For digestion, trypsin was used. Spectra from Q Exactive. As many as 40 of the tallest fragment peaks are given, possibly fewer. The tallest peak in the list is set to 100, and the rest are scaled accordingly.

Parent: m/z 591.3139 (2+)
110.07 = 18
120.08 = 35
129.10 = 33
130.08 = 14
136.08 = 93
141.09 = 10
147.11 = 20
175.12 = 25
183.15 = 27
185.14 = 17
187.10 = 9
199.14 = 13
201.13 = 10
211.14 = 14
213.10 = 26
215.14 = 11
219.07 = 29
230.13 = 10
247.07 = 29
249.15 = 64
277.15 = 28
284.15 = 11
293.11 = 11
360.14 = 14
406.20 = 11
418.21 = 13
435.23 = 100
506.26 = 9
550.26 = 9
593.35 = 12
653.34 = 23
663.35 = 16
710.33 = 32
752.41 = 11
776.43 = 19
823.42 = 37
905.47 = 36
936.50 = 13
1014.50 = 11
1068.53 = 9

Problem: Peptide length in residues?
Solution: Residues: 9.

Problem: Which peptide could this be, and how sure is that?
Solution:
1) LYEILDPYR (firm)

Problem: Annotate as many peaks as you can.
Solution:
136.08	imm(Y)
175.12	y1
406.20	b3
418.21	y3-NH3
435.23	y3
550.26	y4
663.35	y5
776.43	y6
905.47	y7
1068.53	y8

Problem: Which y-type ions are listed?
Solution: y1, y3, y4, y5, y6, y7 and y8.

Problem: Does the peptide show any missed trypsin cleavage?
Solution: There are none.

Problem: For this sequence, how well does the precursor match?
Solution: Computed m/z 591.3137, giving +0.4 ppm error.